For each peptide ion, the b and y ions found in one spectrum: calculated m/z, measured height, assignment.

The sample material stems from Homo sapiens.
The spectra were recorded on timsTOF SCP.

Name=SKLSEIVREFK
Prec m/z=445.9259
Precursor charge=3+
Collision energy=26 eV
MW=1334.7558
mass/charge, Height, Ion
294.18, 15, y2
329.22, 36, b3
396.24, 79, y6++
423.22, 31, y3
460.76, 34, y7++
504.28, 100, y8++
545.29, 40, b5
560.82, 53, y9++
579.32, 49, y4
678.39, 44, y5
791.48, 38, y6
920.52, 33, y7
1007.55, 20, y8
1042.59, 39, b9

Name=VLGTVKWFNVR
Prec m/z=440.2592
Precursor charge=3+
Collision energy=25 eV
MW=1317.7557
mass/charge, Height, Ion
388.23, 37, y3
425.24, 83, y6++
474.77, 64, y7++
535.30, 100, y4
553.81, 81, y9++
610.35, 60, y10++
721.38, 76, y5
849.47, 33, y6
948.54, 18, y7

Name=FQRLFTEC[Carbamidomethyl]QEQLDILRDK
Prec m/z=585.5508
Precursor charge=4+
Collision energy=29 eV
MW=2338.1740
mass/charge, Height, Ion
418.24, 76, y3
432.24, 48, b3
531.32, 9, y4
545.32, 45, b4
565.31, 63, y9++
644.41, 57, y5
692.39, 61, b5
709.36, 100, y11++
759.44, 11, y6
773.88, 79, y12++
793.44, 66, b6
824.40, 38, y13++
872.52, 51, y7
922.48, 22, b7

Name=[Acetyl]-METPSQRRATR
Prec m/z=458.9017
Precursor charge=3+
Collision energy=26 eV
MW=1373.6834
mass/charge, Height, Ion
303.10, 55, b2
347.20, 99, y3
404.15, 41, b3
486.28, 100, y8++
503.30, 41, y4
514.75, 65, b8++
536.80, 76, y9++
601.32, 66, y10++
874.50, 64, y7

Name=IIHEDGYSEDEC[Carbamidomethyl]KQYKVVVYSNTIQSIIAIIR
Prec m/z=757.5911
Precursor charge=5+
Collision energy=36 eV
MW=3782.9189
mass/charge, Height, Ion
401.29, 61, y3
472.32, 54, y4
585.41, 52, y5
698.49, 100, y6
785.52, 35, y7
913.58, 44, y8
915.42, 39, b8

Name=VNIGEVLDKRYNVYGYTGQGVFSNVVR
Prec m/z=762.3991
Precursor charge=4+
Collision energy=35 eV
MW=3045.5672
mass/charge, Height, Ion
214.12, 72, b2
361.20, 72, y6++
373.26, 31, y3
487.30, 83, y4
574.33, 79, y5
612.34, 49, b6
721.40, 100, y6
725.42, 32, b7
750.91, 60, b13++
820.47, 28, y7
832.44, 66, b14++
877.49, 54, y8
942.49, 29, b16++
968.54, 16, b9
993.01, 23, b17++
1005.55, 45, y9
1021.52, 41, b18++
1040.02, 55, y18++
1062.57, 32, y10
1085.55, 32, b19++
1114.06, 31, b20++
1163.59, 7, b21++
1337.67, 31, b24++

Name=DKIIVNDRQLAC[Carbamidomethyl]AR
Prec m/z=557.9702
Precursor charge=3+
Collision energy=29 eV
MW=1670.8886
mass/charge, Height, Ion
244.13, 10, b2
246.16, 5, y2
357.21, 23, b3
406.19, 6, y3
437.74, 19, y7++
470.30, 12, b4
477.22, 10, y4
541.80, 10, b9++
552.27, 30, y9++
569.37, 8, b5
590.31, 9, y5
598.34, 7, b10++
601.81, 42, y10++
658.35, 100, y11++
714.89, 47, y12++
718.37, 5, y6
749.40, 8, b13++
798.44, 10, b7
989.49, 1, y8
1103.54, 5, y9

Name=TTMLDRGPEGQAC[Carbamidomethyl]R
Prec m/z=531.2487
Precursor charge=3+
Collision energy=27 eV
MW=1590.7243
mass/charge, Height, Ion
334.14, 22, b3
335.15, 13, y2
406.19, 17, y3
409.18, 75, y7++
515.75, 22, y9++
534.25, 32, y4
573.26, 27, y10++
591.27, 34, y5
629.80, 100, y11++
695.32, 94, y12++
718.36, 44, b6
720.31, 18, y6
745.85, 33, y13++
817.36, 20, y7
874.38, 20, y8

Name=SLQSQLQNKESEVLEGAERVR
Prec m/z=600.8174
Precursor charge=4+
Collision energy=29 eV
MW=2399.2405
mass/charge, Height, Ion
329.18, 77, b3
344.20, 100, y6++
408.72, 81, y7++
430.29, 33, y3
465.26, 54, y8++
657.36, 40, b6
687.35, 56, y12++
687.39, 25, y6
808.42, 44, y14++
816.43, 63, y7
899.46, 30, b8
928.99, 34, y16++
929.52, 56, y8

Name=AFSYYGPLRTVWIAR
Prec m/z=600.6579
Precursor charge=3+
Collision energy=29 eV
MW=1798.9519
mass/charge, Height, Ion
306.14, 51, b3
545.32, 47, y4
556.34, 85, y9++
584.85, 81, y10++
666.38, 73, y11++
745.44, 26, y6
747.91, 100, y12++
791.43, 64, y13++